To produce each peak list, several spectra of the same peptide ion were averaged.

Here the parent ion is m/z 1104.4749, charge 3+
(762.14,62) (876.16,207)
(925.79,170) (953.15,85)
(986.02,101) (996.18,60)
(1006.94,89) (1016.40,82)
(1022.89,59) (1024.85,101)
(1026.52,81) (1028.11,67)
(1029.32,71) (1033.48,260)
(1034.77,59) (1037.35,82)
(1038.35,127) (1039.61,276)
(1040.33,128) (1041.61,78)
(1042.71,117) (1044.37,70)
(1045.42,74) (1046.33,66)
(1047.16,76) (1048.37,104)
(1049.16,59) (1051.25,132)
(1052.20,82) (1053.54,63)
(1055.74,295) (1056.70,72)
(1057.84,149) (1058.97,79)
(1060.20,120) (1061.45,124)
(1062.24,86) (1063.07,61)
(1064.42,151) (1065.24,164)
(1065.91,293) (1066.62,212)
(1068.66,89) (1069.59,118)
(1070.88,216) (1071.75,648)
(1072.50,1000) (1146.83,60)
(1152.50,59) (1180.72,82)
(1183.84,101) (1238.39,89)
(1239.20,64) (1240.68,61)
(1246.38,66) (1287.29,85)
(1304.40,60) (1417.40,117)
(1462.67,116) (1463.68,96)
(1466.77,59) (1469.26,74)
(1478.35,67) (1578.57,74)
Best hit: HRMS[Phospho]FPETVDEILDVSEDEGEELIS[Phospho]FK, uncertain, 45%; or HRMS[Phospho]FPETVDEILDVS[Phospho]EDEGEELISFK, outside chance, 25%; or HRMSFPET[Phospho]VDEILDVSEDEGEELIS[Phospho]FK, outside chance, 10%; or HRMSFPET[Phospho]VDEILDVS[Phospho]EDEGEELISFK, outside chance, 5%
The doubt is over which residue is modified.
Ions assigned for the leading candidate:
1246.38: y10
1462.67: y12 +SE
1016.40: y17(2+)
1287.29: y22(2+)
1066.62: b8
876.16: b14(2+)
925.79: b15(2+) +V
1048.37: b8-H2O
1033.48: y9-H3PO4 or b17(2+)
1238.39: y21(2+) or y22-H3PO4(2+)
1071.75: p-H3PO4(3+)
1463.68: y12 M+1

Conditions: The sample under study is from Plasmodium falciparum. Fragmented by CID. Fragments were measured at unit resolution, so match them within 0.5 m/z.